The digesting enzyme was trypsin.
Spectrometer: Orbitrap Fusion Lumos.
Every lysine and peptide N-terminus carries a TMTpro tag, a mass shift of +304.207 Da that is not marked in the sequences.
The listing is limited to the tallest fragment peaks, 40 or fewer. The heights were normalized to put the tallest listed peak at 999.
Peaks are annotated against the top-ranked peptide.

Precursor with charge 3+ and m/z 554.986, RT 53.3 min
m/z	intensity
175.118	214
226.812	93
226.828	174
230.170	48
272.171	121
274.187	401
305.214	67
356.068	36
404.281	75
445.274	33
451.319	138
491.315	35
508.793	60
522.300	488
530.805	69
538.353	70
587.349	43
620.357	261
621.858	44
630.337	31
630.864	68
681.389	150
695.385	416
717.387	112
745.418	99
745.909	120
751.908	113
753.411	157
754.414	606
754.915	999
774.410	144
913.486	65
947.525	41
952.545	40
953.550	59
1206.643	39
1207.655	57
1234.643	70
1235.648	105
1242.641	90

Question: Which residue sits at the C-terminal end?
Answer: Arginine (R).

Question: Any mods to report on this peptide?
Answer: No modification to report.

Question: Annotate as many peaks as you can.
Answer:
175.12,y1
274.19,y2
717.39,y6
774.41,y7
522.30,y9²⁺
630.34,y11²⁺
404.28,b1
491.32,b2
620.36,b3
445.27,b5²⁺
530.81,b7²⁺
587.35,b8²⁺
630.86,b9²⁺
695.39,b10²⁺
913.49,y8-NH3
1242.64,y11-NH3
621.86,b9-H2O²⁺
305.21,tag ion

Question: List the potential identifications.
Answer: VSELRGNLSEVR - 0.99

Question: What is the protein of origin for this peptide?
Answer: Uncharacterized protein (Bd2726, Q6MJP4), residues 573 to 584.